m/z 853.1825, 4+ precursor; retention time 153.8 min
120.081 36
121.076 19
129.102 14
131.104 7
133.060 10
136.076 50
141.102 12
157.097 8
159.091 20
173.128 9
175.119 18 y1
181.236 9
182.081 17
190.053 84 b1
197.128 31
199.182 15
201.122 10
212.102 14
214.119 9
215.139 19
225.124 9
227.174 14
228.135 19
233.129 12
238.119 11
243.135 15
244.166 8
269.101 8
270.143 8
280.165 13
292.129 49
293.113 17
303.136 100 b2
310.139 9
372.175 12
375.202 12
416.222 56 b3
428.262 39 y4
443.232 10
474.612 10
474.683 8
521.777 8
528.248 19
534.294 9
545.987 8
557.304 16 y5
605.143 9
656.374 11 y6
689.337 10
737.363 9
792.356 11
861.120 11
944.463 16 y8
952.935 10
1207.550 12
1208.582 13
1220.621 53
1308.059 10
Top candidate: (ac)-M(ox)LLLPSAAEGQGTAITHALTSASSVC(cam)QVEPVGR (probable)
Molecular formula: C144H241N41O50S2 | Calculated monoisotopic mass: 3408.7017 Da | Explained intensity: 31% | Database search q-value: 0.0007 | Species: Mus musculus | Precursor neutral mass: 3408.701 Da | Order not shown by the fragments: L4-V25, C26-Q27, P30-G32

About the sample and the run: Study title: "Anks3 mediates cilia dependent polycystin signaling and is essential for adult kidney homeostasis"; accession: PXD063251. Sample from Mus musculus. Recorded for this sample: strain: Pkd1 flox/flox; Pax8rtTA; TetOCre; material: primary kidney cell culture; extract: anti-Anks3 immunoprecipitate, 75 kDa gel band. The sample was digested using trypsin. Instrument = Q Exactive Plus.